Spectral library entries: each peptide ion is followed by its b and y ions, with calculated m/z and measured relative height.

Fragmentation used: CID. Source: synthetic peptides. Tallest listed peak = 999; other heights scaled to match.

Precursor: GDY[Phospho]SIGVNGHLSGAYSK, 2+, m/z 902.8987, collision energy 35
• 397.208, 130 y3
• 416.085, 180 b3
• 460.235, 40 y9++
• 468.245, 60 y4
• 503.117, 90 b4
• 517.257, 30 y10++
• 525.267, 130 y5
• 566.791, 20 y11++
• 595.302, 90 y12++
• 597.253, 40 b11++
• 612.299, 310 y6
• 616.201, 100 b5
• 640.769, 90 b12++
• 651.844, 100 y13++
• 669.280, 30 b13++
• 673.223, 120 b6
• 695.360, 90 y14++
• 704.798, 10 b14++
• 725.383, 270 y7
• 772.291, 170 b7
• 786.330, 110 b15++
• 816.875, 799 y15++
• 829.846, 190 b16++
• 862.442, 430 y8
• 874.388, 250 y16++
• 886.334, 230 b8
• 919.463, 280 y9
• 943.356, 40 b9
• 1033.506, 819 y10
• 1080.415, 130 b10
• 1132.575, 200 y11
• 1189.596, 999 y12
• 1193.499, 280 b11
• 1280.531, 130 b12
• 1302.680, 230 y13
• 1337.552, 20 b13
• 1389.712, 70 y14
• 1408.589, 180 b14
• 1571.653, 180 b15
• 1658.685, 60 b16

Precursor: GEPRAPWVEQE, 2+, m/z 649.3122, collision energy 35
• 187.071, 10 b2
• 276.119, 110 y2
• 284.124, 10 b3
• 405.162, 90 y3
• 440.225, 100 b4
• 447.235, 50 b8++
• 504.230, 120 y4
• 507.754, 30 y8++
• 511.262, 400 b5
• 556.280, 999 y9++
• 575.786, 769 b10++
• 608.315, 100 b6
• 620.801, 40 y10++
• 690.309, 40 y5
• 787.362, 300 y6
• 794.394, 340 b7
• 858.399, 150 y7
• 893.463, 869 b8
• 1014.500, 20 y8
• 1022.505, 470 b9
• 1111.553, 100 y9
• 1150.564, 40 b10

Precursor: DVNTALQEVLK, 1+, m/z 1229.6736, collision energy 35
• 430.193, 30 b4
• 488.308, 190 y4
• 501.230, 130 b5
• 614.314, 250 b6
• 616.366, 310 y5
• 729.451, 390 y6
• 742.373, 150 b7
• 800.488, 170 y7
• 871.416, 999 b8
• 901.535, 170 y8
• 970.484, 829 b9
• 1015.578, 300 y9
• 1083.568, 300 b10
• 1114.647, 779 y10

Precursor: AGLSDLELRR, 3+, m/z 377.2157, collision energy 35
• 129.066, 50 b2
• 222.656, 40 y3++
• 242.150, 50 b3
• 329.182, 30 b4
• 343.719, 110 y5++
• 401.233, 120 y6++
• 444.749, 989 y7++
• 501.291, 999 y8++
• 529.801, 440 y9++

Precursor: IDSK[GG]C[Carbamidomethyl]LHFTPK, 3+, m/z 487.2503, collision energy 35
• 147.113, 10 y1
• 229.118, 160 b2
• 244.166, 50 y2
• 315.174, 30 y5++
• 345.213, 30 y3
• 371.716, 20 y6++
• 451.731, 60 y7++
• 492.282, 10 y4
• 558.288, 20 b4
• 572.800, 100 y8++
• 608.793, 80 b9++
• 616.316, 999 y9++
• 629.341, 50 y5
• 657.319, 60 b10++
• 673.830, 789 y10++
• 718.319, 10 b5
• 742.425, 10 y6
• 902.455, 20 y7

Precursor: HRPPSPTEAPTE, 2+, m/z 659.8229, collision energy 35
• 249.108, 90 y2
• 294.167, 360 b2
• 346.161, 350 y3
• 387.206, 10 b7++
• 391.220, 10 b3
• 417.198, 110 y4
• 451.728, 70 b8++
• 487.246, 240 b9++
• 488.273, 20 b4
• 535.773, 220 b10++
• 546.241, 40 y5
• 575.305, 80 b5
• 586.296, 430 b11++
• 591.293, 130 y11++
• 647.288, 300 y6
• 672.358, 10 b6
• 744.341, 130 y7
• 773.405, 50 b7
• 831.373, 50 y8
• 902.448, 360 b8
• 928.426, 30 y9
• 973.485, 999 b9
• 1025.479, 719 y10
• 1181.580, 70 y11

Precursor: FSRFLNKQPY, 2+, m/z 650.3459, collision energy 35
• 279.134, 519 y2
• 391.209, 30 b3
• 407.193, 20 y3
• 447.253, 20 b7++
• 455.245, 20 y7++
• 511.283, 330 b8++
• 533.296, 10 y8++
• 535.287, 20 y4
• 538.277, 20 b4
• 559.809, 340 b9++
• 576.812, 10 y9++
• 765.404, 70 b6
• 893.499, 410 b7
• 1021.558, 999 b8
• 1118.611, 30 b9